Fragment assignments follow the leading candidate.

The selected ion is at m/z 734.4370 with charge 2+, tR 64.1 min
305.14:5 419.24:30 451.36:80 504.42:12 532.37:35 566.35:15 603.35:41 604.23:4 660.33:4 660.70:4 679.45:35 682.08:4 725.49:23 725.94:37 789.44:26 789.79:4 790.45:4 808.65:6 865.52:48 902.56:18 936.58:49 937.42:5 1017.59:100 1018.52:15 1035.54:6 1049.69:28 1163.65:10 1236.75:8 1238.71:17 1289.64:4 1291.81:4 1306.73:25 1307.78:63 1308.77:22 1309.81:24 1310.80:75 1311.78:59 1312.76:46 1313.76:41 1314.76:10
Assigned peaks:
ion	m/z
y(1) +K(tmtpro)	451.36
y(2) +D	566.35
y(3) +L	679.45
y(4) +E	808.65
y(5) +G	865.52
y(6) +A	936.58
y(7) +I	1049.69
b(1) +(tmtpro)-N	419.24
b(2) +I	532.37
b(3) +A	603.35
b(4) +G	660.33
b(5) +E	789.44
b(6) +L	902.56
b(7) +D	1017.59
a(2)	504.42
precursor-H2O²⁺	725.49
b(3) isotope	604.23
y(6) isotope	937.42
b(7) isotope	1018.52
ID: (tmtpro)-NIAGELDK(tmtpro), secure, 99%
Chemical formula: C52[13C]14H112N12[15N]4O20
Error: +0.3 ppm
Backbone bonds with an ion: 7 of 7
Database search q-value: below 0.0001
Protein: Small secreted protein (KY5_4363, A0A291QCF2)
Protein positions: 149-156

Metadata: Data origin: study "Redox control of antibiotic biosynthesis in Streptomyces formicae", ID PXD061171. Sample: Streptomyces formicae. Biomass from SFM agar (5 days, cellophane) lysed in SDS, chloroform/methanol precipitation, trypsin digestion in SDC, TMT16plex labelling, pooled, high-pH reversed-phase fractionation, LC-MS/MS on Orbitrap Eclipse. Conditions of this sample: material: whole-cell biomass; medium: SFM agar; time: 5 days growth. The sample was digested using trypsin. Fragmentation by CID; spectra measured on Orbitrap Eclipse. Fragments were measured at unit resolution, so match them within 0.5 m/z.